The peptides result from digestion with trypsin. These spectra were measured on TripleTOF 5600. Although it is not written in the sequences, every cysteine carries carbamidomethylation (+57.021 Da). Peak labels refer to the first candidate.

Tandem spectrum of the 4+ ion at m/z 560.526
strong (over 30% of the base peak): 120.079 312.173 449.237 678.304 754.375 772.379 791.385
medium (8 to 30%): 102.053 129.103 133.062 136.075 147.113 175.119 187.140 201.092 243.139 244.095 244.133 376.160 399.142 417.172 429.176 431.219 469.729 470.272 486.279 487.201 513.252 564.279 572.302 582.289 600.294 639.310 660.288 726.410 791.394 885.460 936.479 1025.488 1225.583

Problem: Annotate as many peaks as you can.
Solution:
  175.119 y1
  312.173 y2
  449.237 y3
  678.304 y5
  791.394 y6
  469.729 y7^2
  1025.488 y8
  513.252 y8^2
  1225.583 y10
  244.095 b2
  600.294 b5
  772.379 b7
  885.460 b8
  660.288 y5-H2O
  582.289 b5-H2O
  754.375 b7-H2O
  572.302 a5
  102.053 imm. E
  120.079 imm. F

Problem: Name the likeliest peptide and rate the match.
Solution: DQDKIATLEAESFINDHHR
Est. probability: 99%